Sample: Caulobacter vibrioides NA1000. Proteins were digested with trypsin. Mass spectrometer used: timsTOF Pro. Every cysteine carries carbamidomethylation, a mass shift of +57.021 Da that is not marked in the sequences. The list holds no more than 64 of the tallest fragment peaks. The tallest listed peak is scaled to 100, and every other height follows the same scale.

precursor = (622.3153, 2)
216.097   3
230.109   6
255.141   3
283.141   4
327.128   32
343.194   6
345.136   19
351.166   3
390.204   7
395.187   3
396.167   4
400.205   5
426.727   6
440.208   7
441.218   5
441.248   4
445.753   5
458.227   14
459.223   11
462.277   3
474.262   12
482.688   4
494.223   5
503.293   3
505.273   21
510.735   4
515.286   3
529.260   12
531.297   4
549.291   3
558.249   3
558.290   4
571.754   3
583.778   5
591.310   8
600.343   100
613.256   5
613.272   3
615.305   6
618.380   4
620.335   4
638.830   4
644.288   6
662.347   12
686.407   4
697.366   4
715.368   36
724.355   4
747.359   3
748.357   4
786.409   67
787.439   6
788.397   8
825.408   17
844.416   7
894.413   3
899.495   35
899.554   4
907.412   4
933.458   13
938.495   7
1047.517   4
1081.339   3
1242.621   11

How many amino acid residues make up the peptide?
The peptide is 11 residues long.

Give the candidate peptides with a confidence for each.
DTQIADPLNTR
Match confidence: high

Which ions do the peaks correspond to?
216.097 internal NT, 327.128 b3-H2O, 343.194 internal TQI, 345.136 b3, 390.204 y3, 440.208 b4-H2O, 441.248 y8-H2O++, 458.227 b4, 503.293 y4, 505.273 y9-H2O++, 529.260 b5, 600.343 y5, 644.288 b6, 697.366 y6-H2O, 715.368 y6, 786.409 y7, 899.495 y8

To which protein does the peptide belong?
TonB dependent receptor (CCNA_03615, A0A0H3CDK2), residues 137 to 147.

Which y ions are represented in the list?
y3, y4, y5, y6, y7 and y8.

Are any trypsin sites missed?
No, none.